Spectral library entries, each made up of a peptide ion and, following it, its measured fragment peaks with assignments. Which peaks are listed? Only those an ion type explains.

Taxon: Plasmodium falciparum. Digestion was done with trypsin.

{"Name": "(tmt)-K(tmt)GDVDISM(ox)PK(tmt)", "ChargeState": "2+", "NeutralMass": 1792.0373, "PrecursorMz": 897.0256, "mz_values": [230.17,376.27,473.33,487.29,556.37,587.35,587.43,643.40,756.48,759.48,820.48,865.02,888.02,945.57,970.57,973.57,1034.58,1086.65,1142.62,1173.69,1256.73], "intensity_values": [14.1,2.4,12.3,2.3,2.1,1.2,3.8,1.5,5.6,6.6,1.1,100.0,1.8,1.3,2.4,10.5,1.3,2.6,1.8,3.5,3.0], "assignment": ["cleaved tag","y(1)","y(2)","b(5)^2","y(3)-64","b(7)^2","b(1)","y(4)-64","y(5)-64","b(3)","y(5)","parent-64^2","parent-18^2","a(5)","y(7)-64","b(5)","y(7)","b(6)","y(9)-64","b(7)","b(8)-64"]}
How sure: 0.99